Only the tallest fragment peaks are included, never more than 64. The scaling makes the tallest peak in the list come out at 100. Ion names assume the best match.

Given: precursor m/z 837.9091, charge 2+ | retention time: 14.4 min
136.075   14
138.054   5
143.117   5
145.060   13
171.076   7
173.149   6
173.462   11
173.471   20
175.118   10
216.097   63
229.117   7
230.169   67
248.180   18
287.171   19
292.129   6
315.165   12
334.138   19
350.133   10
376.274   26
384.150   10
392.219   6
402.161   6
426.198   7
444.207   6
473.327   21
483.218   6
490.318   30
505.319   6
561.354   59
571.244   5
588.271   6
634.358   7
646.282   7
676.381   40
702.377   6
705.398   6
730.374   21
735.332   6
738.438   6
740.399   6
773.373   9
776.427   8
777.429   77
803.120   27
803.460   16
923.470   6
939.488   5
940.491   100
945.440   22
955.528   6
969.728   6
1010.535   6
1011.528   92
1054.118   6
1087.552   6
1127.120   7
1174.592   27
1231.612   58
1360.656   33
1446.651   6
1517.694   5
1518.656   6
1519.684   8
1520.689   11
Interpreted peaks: 376.27 is y1 +K[TMT6plex], 490.32 is y2 +N, 561.35 is y3 +A, 676.38 is y4 +D, 777.43 is y5 +T, 940.49 is y6 +Y, 1011.53 is y7 +A, 1174.59 is y8 +Y, 1231.61 is y9 +G, 1360.66 is y10 +E, 145.06 is b2 +SG, 216.10 is b3 +A, 315.17 is b4 +V, 444.21 is b5 +E, 735.33 is b8 +GYA, 923.47 is y6-NH3, 426.20 is b5-H2O, 483.22 is b6-H2O, 646.28 is b7-H2O, 287.17 is a4, 229.12 is internal VE, 292.13 is internal GYA, 350.13 is internal EGY, 402.16 is internal TDAN, 136.08 is imm. Y, 230.17 is tag ion
Best candidate: SGAVEGYAYTDANK[TMT6plex]
Probability correct: 0.99
Modifications: a TMT 6/10/11-plex tag on K14
Precursor error: -3.8 ppm
Explained intensity: 68%
Backbone bonds with an ion: 12 of 13
Protein match: Cytochrome c (CTHT_0002850, G0RZG2)
Neutral mass: 1673.804 Da

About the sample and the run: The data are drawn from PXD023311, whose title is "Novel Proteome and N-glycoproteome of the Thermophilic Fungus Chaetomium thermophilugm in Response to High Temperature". Organism(s): Thermochaetoides thermophila. Sample conditions: strain: CGMCC 3.17990; material: mycelium; medium: CCM medium; time: 3 days growth; temperature: 30, 50 and 55 °C mixed in one TMT set; fraction: 2. Peptides were generated by digestion with trypsin. The measurements used Q Exactive Plus as the mass spectrometer and HCD for fragmentation.